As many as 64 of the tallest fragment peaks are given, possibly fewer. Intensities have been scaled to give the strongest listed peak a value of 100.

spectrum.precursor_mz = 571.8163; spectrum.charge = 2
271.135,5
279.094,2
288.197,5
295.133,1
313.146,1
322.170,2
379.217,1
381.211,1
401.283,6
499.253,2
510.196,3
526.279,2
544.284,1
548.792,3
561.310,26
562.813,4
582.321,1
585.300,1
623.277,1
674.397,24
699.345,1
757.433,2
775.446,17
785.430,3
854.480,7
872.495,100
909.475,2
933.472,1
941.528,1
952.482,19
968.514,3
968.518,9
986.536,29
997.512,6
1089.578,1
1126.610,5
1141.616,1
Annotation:
y7 872.495
y8 986.536
y4 561.310
y5 674.397
y6 775.446
b9 968.518
y7-H2O 854.480
y3 401.283
b3 271.135
y2 288.197
p-H2O^2 562.813
y6-H2O 757.433
y6-H2O^2 379.217
PTLC[+57.0215]I internal 585.300
y4-NH3 544.284
NPT internal 313.146
b6 582.321
Candidate peptides:
1. GVNPTLC[+57.0215]IIR (very high, 99%)
PTMs: carbamidomethylation on C7
Elemental formula: C49H87N15O14S
Theoretical neutral mass: 1141.6278 Da
Mass error: -8.5 ppm
Share of listed intensity explained: 80%
Bonds covered: 8 of 9
Measured neutral mass: 1141.618 Da

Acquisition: The sample was digested using trypsin.